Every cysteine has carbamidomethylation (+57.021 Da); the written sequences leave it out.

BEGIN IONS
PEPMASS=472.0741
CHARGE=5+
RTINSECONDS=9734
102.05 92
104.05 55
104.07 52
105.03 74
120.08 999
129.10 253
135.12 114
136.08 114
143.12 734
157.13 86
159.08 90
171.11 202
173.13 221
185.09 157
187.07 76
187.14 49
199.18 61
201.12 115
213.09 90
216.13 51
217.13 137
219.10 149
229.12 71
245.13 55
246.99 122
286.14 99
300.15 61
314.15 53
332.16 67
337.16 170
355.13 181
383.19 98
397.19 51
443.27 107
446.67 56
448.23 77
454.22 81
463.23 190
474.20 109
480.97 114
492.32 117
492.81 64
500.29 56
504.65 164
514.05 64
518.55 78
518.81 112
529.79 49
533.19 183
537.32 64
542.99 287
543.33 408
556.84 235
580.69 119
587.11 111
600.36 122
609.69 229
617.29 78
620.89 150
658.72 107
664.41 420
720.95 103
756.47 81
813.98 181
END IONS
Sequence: GIDPFSLDALSKEGIVALRRAK
Est. probability: 99%
Competing matches: n/a
Modifications: none
Share of listed intensity explained: 69%
Bond coverage: 12 of 21
From protein: T-complex protein 1 subunit zeta (CCT6A, P40227)
Protein's organism: Homo sapiens
Measured neutral mass: 2355.334 Da
Order not shown by the fragments: G1-I2, G14-K22
Peak identities: 492.32 = y9++; 556.84 = y10++; 620.89 = y11++; 664.41 = y12++; 443.27 = y12+++; 720.95 = y13++; 480.97 = y13+++; 756.47 = y14++; 504.65 = y14+++; 813.98 = y15++; 542.99 = y15+++; 580.69 = y16+++; 609.69 = y17+++; 658.72 = y18+++; 171.11 = b2; 286.14 = b3; 383.19 = b4; 617.29 = b6; 129.10 = y1-H2O; 201.12 = y2-NH3; 143.12 = a2; 159.08 = internal-DA-CO; 185.09 = internal-DP-CO; 187.07 = internal-DA; 213.09 = internal-DP; 216.13 = internal-SK; 217.13 = internal-PF-CO; 229.12 = internal-ID; 245.13 = internal-PF; 300.15 = internal-LDA; 314.15 = internal-PFS-H2O; 332.16 = internal-PFS; 102.05 = immonium E; 120.08 = immonium F; 543.33 = y15+++ 13C

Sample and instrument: Species of origin: Homo sapiens. Proteolysis was carried out with trypsin. Fragmentation used: HCD.